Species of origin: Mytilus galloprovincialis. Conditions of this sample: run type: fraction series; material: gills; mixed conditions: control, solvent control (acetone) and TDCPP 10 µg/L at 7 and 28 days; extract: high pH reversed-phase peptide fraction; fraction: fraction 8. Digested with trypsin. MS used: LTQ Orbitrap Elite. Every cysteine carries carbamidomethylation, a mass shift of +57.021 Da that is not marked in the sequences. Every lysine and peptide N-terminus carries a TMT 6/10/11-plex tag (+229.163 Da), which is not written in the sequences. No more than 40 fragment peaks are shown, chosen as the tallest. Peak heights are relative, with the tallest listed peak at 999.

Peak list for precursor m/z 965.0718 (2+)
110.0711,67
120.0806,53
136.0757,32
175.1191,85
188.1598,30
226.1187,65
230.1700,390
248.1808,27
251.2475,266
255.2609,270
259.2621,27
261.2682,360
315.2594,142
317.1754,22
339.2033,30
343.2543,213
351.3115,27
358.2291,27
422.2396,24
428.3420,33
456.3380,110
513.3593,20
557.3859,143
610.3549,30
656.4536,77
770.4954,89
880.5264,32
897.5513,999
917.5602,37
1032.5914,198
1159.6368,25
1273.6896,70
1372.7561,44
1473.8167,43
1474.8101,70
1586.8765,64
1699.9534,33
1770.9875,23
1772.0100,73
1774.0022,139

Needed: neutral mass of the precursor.
It is 1928.129 Da, since (m/z − 1.00728) × 2 gives that value.

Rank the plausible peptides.
1. LITVNFDPQLTAVLR: 99%

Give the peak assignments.
y8	897.55
cleaved tag	230.17
b1	343.25
b7	1032.59
b3	557.39
a1	315.26
b2	456.34
b5	770.50
y1	175.12
b4	656.45
y13 iso1	1474.81
y11	1273.69
internal PQ	226.12
y14	1586.88
immonium F	120.08
y12	1372.76
y13	1473.82
b6	917.56
a2	428.34
y8-NH3	880.53
internal PQLTAV	610.35
internal PQL	339.20
y10	1159.64

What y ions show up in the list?
y1, y8, y10, y11, y12, y13 and y14.